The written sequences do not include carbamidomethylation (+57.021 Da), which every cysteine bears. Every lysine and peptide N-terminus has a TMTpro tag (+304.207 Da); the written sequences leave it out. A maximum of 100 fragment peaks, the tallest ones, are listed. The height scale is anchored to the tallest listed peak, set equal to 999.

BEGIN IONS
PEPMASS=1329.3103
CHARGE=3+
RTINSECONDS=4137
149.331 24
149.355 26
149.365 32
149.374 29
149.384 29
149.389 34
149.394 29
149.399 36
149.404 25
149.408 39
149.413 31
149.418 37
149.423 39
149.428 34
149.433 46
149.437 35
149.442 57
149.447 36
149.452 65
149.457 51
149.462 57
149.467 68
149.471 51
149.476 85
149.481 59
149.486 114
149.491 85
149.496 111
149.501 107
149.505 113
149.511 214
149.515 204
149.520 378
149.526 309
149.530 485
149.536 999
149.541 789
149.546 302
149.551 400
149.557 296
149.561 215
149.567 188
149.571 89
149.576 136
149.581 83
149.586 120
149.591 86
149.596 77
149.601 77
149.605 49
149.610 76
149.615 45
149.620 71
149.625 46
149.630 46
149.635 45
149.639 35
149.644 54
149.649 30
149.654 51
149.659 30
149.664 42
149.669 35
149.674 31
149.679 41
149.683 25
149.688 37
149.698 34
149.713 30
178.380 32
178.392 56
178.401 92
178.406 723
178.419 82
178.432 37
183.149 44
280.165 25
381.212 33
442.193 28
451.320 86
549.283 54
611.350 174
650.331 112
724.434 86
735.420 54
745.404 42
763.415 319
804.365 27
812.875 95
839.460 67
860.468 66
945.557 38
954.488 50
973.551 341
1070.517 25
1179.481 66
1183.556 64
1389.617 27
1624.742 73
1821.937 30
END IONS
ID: EDTIPIPSLTSCTETSDPLPTNENDDDICK, 90%
Chemical formula: C154[13C]14H271N37[15N]4O65S2 | Cleavages seen: 12 of 29 | Species: Homo sapiens | Neutral mass: 3984.909 Da | Residues whose order the peaks leave open: E1-D2, P7-L19, P20-E23, N24-D25
Assigned peaks:
- 451.320: y1+
- 611.350: y2+
- 724.434: y3+
- 839.460: y4+
- 954.488: y5+
- 1183.556: y7+
- 1624.742: y11+
- 812.875: y11++
- 549.283: b2+
- 650.331: b3+
- 763.415: b4+
- 860.468: b5+
- 973.551: b6+
- 804.365: y11-NH3++
- 745.404: b4-H2O+
- 735.420: a4+
- 945.557: a6+

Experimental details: The sample under study is from Homo sapiens. Enzyme: trypsin. Spectra were recorded on Orbitrap Fusion Lumos using HCD fragmentation.